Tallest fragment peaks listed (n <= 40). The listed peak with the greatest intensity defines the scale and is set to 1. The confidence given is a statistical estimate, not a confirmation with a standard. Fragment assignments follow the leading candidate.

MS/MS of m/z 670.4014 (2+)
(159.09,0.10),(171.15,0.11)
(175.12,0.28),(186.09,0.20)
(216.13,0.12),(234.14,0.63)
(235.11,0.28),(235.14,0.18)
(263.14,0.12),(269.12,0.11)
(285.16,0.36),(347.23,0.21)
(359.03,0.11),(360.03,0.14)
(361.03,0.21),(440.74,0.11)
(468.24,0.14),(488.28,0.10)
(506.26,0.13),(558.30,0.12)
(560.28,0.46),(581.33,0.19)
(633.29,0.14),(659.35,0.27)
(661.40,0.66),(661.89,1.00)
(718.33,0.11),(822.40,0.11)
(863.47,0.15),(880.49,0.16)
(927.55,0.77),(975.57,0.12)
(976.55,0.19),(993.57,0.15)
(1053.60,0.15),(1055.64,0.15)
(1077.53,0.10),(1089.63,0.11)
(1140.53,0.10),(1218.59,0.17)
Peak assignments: {"y2": 234.14, "y3": 347.23, "y9": 927.55, "y10": 1055.64, "b2": 186.09, "b3": 285.16, "b9": 880.49, "b9^2": 440.74, "b10": 993.57, "y2-H2O": 216.13, "b9-NH3": 863.47, "b10-H2O^2": 488.28, "b11-NH3": 1089.63, "precursor-H2O^2": 661.40, "precursor-NH3^2": 661.89, "int(PGELA)": 468.24, "int(PGELAI)": 581.33}
Likeliest peptide: QGVKPGELAIISK
Conf.: 99%
Alternative assignments: none in contention
Theoretical neutral mass: 1338.7871 Da
Precursor mass error: +0.9 ppm
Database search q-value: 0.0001
Neutral mass: 1338.788 Da

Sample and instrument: The sample under study is from Nicotiana benthamiana. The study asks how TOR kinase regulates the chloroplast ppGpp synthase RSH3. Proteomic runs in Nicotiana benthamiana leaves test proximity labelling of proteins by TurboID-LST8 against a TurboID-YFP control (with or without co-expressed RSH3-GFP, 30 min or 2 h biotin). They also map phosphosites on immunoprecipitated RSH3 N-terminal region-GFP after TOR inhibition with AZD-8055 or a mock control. Recorded for this sample: material: leaf; treatment: biotin labelling; time: 2 h; extract: streptavidin enrichment of biotinylated proteins. Digestion protease: trypsin. The fragmentation method was HCD, and the measurements were made on Q Exactive.